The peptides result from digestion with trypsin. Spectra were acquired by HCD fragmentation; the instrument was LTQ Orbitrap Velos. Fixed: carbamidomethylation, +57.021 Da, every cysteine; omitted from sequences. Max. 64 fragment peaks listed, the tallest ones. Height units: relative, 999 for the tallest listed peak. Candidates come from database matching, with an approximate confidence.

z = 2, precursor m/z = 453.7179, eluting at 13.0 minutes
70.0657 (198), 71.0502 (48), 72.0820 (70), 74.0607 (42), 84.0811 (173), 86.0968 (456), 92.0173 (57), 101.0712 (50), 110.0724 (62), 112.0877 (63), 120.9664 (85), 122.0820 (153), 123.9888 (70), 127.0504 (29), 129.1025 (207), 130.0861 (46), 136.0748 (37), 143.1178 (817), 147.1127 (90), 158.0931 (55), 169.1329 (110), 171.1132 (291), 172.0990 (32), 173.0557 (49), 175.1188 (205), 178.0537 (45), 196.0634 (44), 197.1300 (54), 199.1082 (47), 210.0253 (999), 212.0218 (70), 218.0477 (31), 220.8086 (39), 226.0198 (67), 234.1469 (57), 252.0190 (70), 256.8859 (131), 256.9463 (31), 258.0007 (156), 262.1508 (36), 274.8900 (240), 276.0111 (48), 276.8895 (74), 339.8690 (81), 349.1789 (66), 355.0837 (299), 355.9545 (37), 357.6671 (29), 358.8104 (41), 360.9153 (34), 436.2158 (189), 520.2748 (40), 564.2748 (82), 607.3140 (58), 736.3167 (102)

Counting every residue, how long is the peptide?
Residues: 9.

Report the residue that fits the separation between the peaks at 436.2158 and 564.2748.
For a gap of 128.0590, the match is glutamine (Q), with residue mass 128.0586.

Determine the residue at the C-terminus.
R = arginine.

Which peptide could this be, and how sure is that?
- GLGDQSSSR | 99%

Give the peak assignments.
{"175.1188": "y1+", "262.1508": "y2+", "349.1789": "y3+", "436.2158": "y4+", "564.2748": "y5+", "736.3167": "y7+", "171.1132": "b2+", "158.0931": "y1-NH3+", "143.1178": "a2+", "86.0968": "imm L/I", "101.0712": "imm Q", "112.0877": "imm R-NH3"}

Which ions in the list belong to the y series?
y1, y2, y3, y4, y5 and y7.

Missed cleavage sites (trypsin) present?
No missed cleavages.

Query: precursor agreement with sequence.
A theoretical m/z of 453.7174 puts the error at +1.1 ppm.